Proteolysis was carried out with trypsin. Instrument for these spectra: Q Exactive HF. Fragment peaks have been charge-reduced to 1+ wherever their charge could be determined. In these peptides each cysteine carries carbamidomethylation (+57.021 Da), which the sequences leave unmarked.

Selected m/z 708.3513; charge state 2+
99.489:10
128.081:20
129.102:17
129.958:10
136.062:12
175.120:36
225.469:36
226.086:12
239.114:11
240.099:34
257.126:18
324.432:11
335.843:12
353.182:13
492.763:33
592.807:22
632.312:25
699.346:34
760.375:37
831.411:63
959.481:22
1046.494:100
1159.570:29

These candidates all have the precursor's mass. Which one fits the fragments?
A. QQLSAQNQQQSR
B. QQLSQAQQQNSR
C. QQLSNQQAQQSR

B. Matching the b and y ions to the spectrum gives 6 for A, 8 for B and 6 for C.

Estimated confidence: almost certain, 99%
Assigned peaks:
175.120: y1
239.114: b2-H2O
240.099: b2-NH3
257.126: b2
353.182: b3-NH3
632.312: y5
699.346: p-H2O++
760.375: y6
831.411: y7
959.481: y8
1046.494: y9
1159.570: y10